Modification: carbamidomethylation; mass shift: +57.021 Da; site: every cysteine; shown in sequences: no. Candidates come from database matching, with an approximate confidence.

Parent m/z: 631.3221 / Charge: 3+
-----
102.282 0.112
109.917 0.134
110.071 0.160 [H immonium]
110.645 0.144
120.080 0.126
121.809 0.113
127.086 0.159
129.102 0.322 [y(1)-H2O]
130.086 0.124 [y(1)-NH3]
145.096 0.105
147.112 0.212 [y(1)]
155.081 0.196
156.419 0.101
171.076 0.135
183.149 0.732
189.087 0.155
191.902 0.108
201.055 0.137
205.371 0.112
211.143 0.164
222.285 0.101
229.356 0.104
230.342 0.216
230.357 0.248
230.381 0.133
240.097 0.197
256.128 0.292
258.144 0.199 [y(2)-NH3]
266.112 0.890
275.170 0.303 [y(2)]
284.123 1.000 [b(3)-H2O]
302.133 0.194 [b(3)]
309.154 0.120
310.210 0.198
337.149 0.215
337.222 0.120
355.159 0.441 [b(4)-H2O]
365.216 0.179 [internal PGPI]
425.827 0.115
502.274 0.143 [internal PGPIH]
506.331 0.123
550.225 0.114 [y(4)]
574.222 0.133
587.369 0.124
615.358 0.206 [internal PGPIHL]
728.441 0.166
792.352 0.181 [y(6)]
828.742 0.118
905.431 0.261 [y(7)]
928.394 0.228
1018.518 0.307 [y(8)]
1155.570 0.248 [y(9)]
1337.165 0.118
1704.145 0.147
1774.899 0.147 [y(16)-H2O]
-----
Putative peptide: [+42.0106]-GTTAPGPIHLLELCDQK [confident]
Elemental formula: C82H134N22O27S | Monoisotopic mass: 1890.9509 Da | Mass error: -3.4 ppm | Share of listed intensity explained: 41% | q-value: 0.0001

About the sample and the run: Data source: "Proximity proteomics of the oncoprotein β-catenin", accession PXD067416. This one is from Homo sapiens. Sample details: strain: HEK293T; material: cells, streptavidin pull-down of biotinylated proteins; treatment: biotin; dose: 500 µM biotin; time: 0.5 h biotin labelling; medium: DMEM with 10% fetal bovine serum. Proteolytic enzyme: trypsin. How were the spectra acquired? On LTQ Orbitrap Velos, using HCD.